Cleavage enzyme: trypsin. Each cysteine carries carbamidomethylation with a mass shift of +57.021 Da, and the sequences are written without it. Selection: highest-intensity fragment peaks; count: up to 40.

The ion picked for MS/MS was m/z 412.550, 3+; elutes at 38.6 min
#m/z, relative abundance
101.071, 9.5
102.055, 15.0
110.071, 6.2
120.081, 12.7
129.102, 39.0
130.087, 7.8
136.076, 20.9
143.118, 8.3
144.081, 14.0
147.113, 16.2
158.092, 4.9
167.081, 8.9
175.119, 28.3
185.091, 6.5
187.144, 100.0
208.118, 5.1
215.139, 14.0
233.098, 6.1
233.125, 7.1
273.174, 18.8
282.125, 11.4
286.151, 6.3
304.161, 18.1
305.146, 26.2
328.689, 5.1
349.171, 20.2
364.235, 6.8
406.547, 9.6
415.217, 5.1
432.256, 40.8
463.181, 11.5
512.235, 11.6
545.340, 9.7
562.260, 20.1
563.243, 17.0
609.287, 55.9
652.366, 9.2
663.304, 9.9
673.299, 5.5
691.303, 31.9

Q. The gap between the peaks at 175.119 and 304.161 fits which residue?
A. The gap equals 129.042 and corresponds to glutamate (E), which has a residue mass of 129.043.

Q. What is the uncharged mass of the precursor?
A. By the relation M = (m/z − 1.00728) × 3, M is 1234.628 Da.

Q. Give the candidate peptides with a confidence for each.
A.
- ERFEEIKER, 0.99

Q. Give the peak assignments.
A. a1 = 102.055 | immonium F = 120.081 | y1-NH3 = 158.092 | y1 = 175.119 | y3-NH3^2 = 208.118 | y4^2 = 273.174 | b2 = 286.151 | y2 = 304.161 | y5-H2O^2 = 328.689 | p-H2O^3 = 406.547 | y3 = 432.256 | y4 = 545.340 | b4 = 562.260 | a5 = 663.304 | b5-H2O = 673.299 | b5 = 691.303

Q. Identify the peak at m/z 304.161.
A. What appears at m/z 304.161 is y2, namely the last 2 residues (ER), charge 1+.

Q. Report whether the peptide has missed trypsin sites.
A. 2, after R2 and K7.

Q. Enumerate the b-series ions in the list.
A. b2, b4 and b5.